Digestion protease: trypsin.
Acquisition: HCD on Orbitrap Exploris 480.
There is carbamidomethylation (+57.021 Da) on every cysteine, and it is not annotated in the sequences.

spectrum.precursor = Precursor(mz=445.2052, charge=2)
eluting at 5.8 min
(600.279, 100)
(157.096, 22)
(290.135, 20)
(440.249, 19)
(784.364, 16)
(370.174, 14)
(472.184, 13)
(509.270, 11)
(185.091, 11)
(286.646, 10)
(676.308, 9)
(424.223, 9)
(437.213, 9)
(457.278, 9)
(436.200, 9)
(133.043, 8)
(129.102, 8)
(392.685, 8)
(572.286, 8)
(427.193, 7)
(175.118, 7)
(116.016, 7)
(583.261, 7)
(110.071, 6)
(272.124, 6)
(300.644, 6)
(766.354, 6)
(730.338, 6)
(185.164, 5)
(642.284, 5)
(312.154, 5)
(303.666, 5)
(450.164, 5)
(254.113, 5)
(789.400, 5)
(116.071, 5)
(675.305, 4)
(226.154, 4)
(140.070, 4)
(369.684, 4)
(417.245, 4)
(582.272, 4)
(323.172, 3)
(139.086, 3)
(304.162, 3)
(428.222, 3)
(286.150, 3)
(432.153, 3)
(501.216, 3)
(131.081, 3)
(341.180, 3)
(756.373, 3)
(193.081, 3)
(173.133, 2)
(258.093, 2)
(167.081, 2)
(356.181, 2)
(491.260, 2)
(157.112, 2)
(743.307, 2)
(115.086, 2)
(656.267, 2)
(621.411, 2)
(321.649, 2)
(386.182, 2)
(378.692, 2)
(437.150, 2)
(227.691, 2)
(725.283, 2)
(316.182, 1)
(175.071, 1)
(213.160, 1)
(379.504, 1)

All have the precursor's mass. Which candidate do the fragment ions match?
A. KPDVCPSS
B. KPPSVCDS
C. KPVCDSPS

Result: A, KPDVCPSS. Matches (b and y ions) = 10 for A, 3 for B and 6 for C.

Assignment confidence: 99%
Fragment matches: 600.279 [b(5)+], 157.096 [internal-PS-CO], 290.135 [y(3)+], 440.249 [b(4)+], 784.364 [b(7)+], 472.184 [internal-PDVC], 185.091 [internal-PS], 436.200 [parent-H2O++], 133.043 [immonium C(cam)], 392.685 [b(7)++], 572.286 [a(5)+], 272.124 [y(3)-H2O+], 300.644 [b(5)++], 766.354 [b(7)-H2O+], 312.154 [internal-PDV], 450.164 [y(4)+], 226.154 [b(2)+], 582.272 [b(5)-H2O+], 323.172 [b(3)-H2O+], 432.153 [y(4)-H2O+], 341.180 [b(3)+], 756.373 [a(7)+], 193.081 [y(2)+], 167.081 [internal-PS-H2O], 743.307 [y(7)-H2O+], 656.267 [internal-PDVCPS], 175.071 [y(2)-H2O+]